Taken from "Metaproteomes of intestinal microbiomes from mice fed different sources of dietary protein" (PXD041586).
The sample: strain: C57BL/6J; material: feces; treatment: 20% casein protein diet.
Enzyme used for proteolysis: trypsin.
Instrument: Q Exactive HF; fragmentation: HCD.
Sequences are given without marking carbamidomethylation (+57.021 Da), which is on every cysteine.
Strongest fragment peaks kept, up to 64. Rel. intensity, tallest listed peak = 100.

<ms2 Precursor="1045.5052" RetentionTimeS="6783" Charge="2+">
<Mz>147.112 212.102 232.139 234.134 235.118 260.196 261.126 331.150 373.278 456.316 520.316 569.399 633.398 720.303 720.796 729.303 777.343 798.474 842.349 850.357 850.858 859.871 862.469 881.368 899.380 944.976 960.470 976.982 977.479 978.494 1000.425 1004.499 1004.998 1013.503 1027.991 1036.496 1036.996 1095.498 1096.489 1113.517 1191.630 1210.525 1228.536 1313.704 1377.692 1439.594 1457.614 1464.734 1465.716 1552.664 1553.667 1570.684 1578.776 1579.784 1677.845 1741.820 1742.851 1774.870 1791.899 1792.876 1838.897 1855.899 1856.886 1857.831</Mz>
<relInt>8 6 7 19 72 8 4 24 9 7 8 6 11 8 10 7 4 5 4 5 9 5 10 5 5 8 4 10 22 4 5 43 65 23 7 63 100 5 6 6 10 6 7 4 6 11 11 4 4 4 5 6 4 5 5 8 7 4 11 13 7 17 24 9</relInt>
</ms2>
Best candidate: HPNYNSWTLDNDIM[Oxidation]LIK
How sure: high
Other possibilities: none
PTMs: oxidation on M14
Share of listed intensity explained: 72%
Bonds covered: 15 of 16
Protein match: Anionic trypsin-2 (Prss2, P07146)
Position in protein: 96-112
Fragment annotation:
| m/z | ion |
|---|---|
| 147.112 | y1 |
| 212.102 | int. PN |
| 235.118 | b2 |
| 260.196 | y2 |
| 261.126 | int. IM[Oxidation] |
| 331.150 | b3-H2O |
| 373.278 | y3 |
| 456.316 | y4-CH4SO |
| 520.316 | y4 |
| 569.399 | y5-CH4SO |
| 633.398 | y5 |
| 720.303 | b12-H2O 2+ |
| 720.796 | b12-NH3 2+ |
| 729.303 | b12 2+ |
| 777.343 | b13-NH3 2+ |
| 798.474 | y7-CH4SO |
| 850.357 | b14-H2O 2+ |
| 850.858 | b14-NH3 2+ |
| 862.469 | y7 |
| 881.368 | b7-H2O |
| 899.380 | b7 |
| 944.976 | y16-CH4SO 2+ |
| 960.470 | y8-NH3 |
| 976.982 | y16 2+ |
| 977.479 | y8 |
| 1000.425 | b8 |
| 1013.503 | prec-CH4SO 2+ |
| 1036.496 | prec-H2O 2+ |
| 1036.996 | prec-NH3 2+ |
| 1095.498 | b9-H2O |
| 1096.489 | b9-NH3 |
| 1113.517 | b9 |
| 1191.630 | y10 |
| 1210.525 | b10-H2O |
| 1228.536 | b10 |
| 1313.704 | y11-CH4SO |
| 1377.692 | y11 |
| 1439.594 | b12-H2O |
| 1457.614 | b12 |
| 1464.734 | y12 |
| 1552.664 | b13-H2O |
| 1553.667 | b13-NH3 |
| 1570.684 | b13 |
| 1578.776 | y13 |
| 1579.784 | y13 13C |
| 1677.845 | y14-CH4SO |
| 1741.820 | y14 |
| 1855.899 | y15 |